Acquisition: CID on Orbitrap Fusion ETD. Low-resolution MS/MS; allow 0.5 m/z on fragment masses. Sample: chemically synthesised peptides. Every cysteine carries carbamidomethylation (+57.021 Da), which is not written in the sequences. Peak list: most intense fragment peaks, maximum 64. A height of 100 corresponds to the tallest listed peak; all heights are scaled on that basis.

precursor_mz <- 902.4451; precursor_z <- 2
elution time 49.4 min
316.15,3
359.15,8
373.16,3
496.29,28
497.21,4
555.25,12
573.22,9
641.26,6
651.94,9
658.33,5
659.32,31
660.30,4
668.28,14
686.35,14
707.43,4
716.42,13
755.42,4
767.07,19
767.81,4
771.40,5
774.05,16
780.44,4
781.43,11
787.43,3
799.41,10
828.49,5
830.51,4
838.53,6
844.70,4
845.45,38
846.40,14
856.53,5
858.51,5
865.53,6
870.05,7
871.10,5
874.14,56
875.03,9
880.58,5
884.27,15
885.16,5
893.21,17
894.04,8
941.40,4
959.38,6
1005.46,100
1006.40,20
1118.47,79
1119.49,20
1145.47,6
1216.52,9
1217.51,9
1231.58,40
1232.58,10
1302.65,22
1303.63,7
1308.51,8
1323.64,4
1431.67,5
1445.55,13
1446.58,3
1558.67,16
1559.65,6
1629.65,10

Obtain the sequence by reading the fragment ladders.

Charge 2+ and m/z 902.4451 put the neutral mass of the precursor at 1802.876 Da.

Starting from water plus a proton (19.018), the y series reads from the C-terminus:
y(n) 359.15: +340.13 = unidentified residues
y(n) 496.29: +137.14 = H
y(n) 659.32: +163.03 = Y
y(n) 845.45: +186.13 = W
y(n) 1005.46: +160.01 = C(+57.02)
y(n) 1118.47: +113.01 = L/I
y(n) 1231.58: +113.11 = L/I
y(n) 1302.65: +71.07 = A
y(n) 1431.67: +129.02 = E
What is left from the last y ion to MH+: 372.21 = possibly W + W

b ions read from the N-terminal end; the starting point is a proton (1.007):
b(n) 373.16: +372.15 = possibly W + W
b(n) 573.22: +200.06 = perhaps A + E, or L/I + S, or T + V (order unknown)
b(n) 686.35: +113.13 = L/I
b(n) 799.41: +113.06 = L/I
b(n) 959.38: +159.97 = C(+57.02)
b(n) 1145.47: +186.09 = W
b(n) 1308.51: +163.04 = Y
b(n) 1445.55: +137.04 = H
b(n) 1558.67: +113.12 = L/I
b(n) 1629.65: +70.98 = A
Subtracting water and the last b ion from MH+: 156.22 = R

Reading, N- to C-terminus: <372.15>EALLCWYHLAR (unresolved stretches are given as masses). Leu and Ile weigh the same, so both are written L.

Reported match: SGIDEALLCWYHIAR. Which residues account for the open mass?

Gap 372.15 -> SGID (372.164)
The whole peptide comes to 1802.877 Da, against 1802.876 measured.

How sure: 0.99
Explained peaks:
ion	m/z
y3	359.15
b4	373.16
y4	496.29
y4 isotope	497.21
b6-18	555.25
b6	573.22
y5-18	641.26
y10(2+)	651.94
a7	658.33
y5	659.32
y5 isotope	660.30
b7-18	668.28
b7	686.35
y11-18(2+)	707.43
y11(2+)	716.42
a8	771.40
y12(2+)	774.05
b8-18	781.43
b8	799.41
y6-17	828.49
y13(2+)	830.51
y6	845.45
y6 isotope	846.40
parent-18(2+)	893.21
b9-18	941.40
b9	959.38
y7	1005.46
y7 isotope	1006.40
y8	1118.47
y8 isotope	1119.49
b10	1145.47
y9	1231.58
y9 isotope	1232.58
y10	1302.65
y10 isotope	1303.63
b11	1308.51
y11	1431.67
b12	1445.55
b12 isotope	1446.58
b13	1558.67
b13 isotope	1559.65
b14	1629.65